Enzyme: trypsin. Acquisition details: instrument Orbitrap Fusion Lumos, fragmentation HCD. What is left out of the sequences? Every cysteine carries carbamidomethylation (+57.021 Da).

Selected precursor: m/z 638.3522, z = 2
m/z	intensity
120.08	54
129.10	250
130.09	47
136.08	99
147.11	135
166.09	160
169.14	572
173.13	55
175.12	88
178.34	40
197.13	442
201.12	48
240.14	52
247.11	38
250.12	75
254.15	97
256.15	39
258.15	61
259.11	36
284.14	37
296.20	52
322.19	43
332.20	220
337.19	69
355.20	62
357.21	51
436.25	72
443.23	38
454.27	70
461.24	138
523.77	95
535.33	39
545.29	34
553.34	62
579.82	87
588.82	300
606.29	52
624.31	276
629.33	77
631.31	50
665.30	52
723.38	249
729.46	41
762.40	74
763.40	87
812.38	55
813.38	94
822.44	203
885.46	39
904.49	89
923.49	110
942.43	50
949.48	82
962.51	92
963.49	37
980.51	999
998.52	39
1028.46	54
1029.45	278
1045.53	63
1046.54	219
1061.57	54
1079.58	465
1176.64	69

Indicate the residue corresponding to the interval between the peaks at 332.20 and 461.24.
The residue mass of glutamate (E) is 129.04, which matches the gap of 129.04.

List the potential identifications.
VPVGTVVYEGQK 90%

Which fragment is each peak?
y1 147.11, y3 332.20, y4 461.24, y5 624.31, y6 723.38, y7 822.44, y8 923.49, y9 980.51, y10 1079.58, y11 1176.64, y11++ 588.82, b2 197.13, b3 296.20, b5 454.27, b6 553.34, y1-H2O 129.10, y1-NH3 130.09, y2-NH3 258.15, y4-H2O 443.23, y5-H2O 606.29, y9-H2O 962.51, y9-NH3 963.49, y10-H2O 1061.57, y11-H2O++ 579.82, b6-H2O 535.33, a2 169.14, internal TV-CO 173.13, internal TV 201.12, internal PVG 254.15, internal PVGT 355.20, internal VGTV 357.21, Y immonium 136.08

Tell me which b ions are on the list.
b2, b3, b5 and b6.